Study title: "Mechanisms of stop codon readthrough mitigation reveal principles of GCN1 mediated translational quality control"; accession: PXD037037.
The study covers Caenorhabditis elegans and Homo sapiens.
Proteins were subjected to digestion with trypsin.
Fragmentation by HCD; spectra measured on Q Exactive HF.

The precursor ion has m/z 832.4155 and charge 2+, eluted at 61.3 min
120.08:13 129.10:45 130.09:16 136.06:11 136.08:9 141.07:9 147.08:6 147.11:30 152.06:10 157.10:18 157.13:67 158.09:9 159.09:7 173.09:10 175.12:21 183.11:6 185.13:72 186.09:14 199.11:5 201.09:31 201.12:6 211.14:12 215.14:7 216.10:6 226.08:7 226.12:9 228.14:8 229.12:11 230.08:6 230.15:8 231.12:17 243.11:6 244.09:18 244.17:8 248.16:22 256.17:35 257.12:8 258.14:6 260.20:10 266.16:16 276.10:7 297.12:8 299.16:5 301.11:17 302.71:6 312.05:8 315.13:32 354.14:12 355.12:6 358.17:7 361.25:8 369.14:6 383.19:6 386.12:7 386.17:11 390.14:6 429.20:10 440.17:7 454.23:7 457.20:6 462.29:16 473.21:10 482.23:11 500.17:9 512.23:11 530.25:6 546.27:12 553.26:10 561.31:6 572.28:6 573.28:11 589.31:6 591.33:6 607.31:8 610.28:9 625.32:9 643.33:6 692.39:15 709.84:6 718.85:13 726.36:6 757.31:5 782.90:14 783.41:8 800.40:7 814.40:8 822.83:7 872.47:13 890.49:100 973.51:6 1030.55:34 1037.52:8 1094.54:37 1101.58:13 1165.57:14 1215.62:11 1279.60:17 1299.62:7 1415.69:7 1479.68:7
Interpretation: AIAENAGM[+15.9949]PTTETLTK - very high, 99%
Mods: oxidation on M8 | Elemental formula: C69H118N18O27S | Calculated monoisotopic mass: 1662.8135 Da | Matched intensity: 52% | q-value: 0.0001 | Species: Caenorhabditis elegans | Observed mass: 1662.816 Da
Peak annotations: 147.11 y1 | 248.16 y2 | 361.25 y3 | 462.29 y4 | 591.33 y5 | 890.49 y8 | 1037.52 y9 | 1094.54 y10 | 1165.57 y11 | 1479.68 y14 | 185.13 b2 | 256.17 b3 | 129.10 y1-H2O | 130.09 y1-NH3 | 230.15 y2-H2O | 872.47 y8-H2O | 973.51 y9-CH4SO | 1030.55 y10-CH4SO | 1101.58 y11-CH4SO | 1215.62 y12-CH4SO | 482.23 b5-NH3 | 553.26 b6-NH3 | 610.28 b7-NH3 | 757.31 b8-NH3 | 157.13 a2 | 243.11 int NAG | 276.10 int AGM[+15.9949] | 297.12 int AEN-H2O | 315.13 int AEN | 386.17 int AENA | 390.14 int NAGM[+15.9949] | 429.20 int PTTE | 530.25 int PTTET | 643.33 int PTTETL